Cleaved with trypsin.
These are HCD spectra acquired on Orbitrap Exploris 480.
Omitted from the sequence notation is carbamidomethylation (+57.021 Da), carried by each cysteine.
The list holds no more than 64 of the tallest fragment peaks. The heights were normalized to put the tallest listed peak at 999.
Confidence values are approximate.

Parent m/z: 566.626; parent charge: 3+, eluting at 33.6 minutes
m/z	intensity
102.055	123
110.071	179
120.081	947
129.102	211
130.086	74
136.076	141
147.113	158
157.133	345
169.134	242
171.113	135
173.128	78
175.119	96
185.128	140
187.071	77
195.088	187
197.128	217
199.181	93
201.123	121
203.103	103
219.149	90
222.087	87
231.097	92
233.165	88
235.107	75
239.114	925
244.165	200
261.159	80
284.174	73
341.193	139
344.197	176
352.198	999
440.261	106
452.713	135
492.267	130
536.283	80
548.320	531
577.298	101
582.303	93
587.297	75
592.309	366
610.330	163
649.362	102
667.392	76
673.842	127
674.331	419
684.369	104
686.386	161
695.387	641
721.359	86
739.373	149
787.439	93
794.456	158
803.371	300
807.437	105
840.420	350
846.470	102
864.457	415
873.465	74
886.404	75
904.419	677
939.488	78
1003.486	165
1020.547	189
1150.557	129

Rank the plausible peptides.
{"THIPVFVTESM(+15.99)VGHK": 0.99}

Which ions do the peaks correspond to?
352.198  b3+
120.081  imm(F)
239.114  b2+
904.419  y8+
695.387  b6+
548.320  b5+
674.331  y6+
840.420  y8-CH4SO+
803.371  y7+
169.134  internal PV-CO
197.128  internal PV
129.102  y1-H2O+
195.088  internal GH
110.071  imm(H)
344.197  internal PVF
1003.486  y9+
610.330  y6-CH4SO+
147.113  y1+
794.456  b7+
739.373  y7-CH4SO+
341.193  y3+
452.713  y8++
1150.557  y10+
673.842  y12++
102.055  imm(E)
201.123  internal VT
440.261  y4+
203.103  internal TE-CO
231.097  internal TE
173.128  internal VT-CO
939.488  y9-CH4SO+
667.392  a6+
587.297  y5+
886.404  y8-H2O+
130.086  y1-NH3+
284.174  y2+

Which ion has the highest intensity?
At m/z 352.198 the ion is b3+, which denotes the first 3 residues (THI), charge 1+.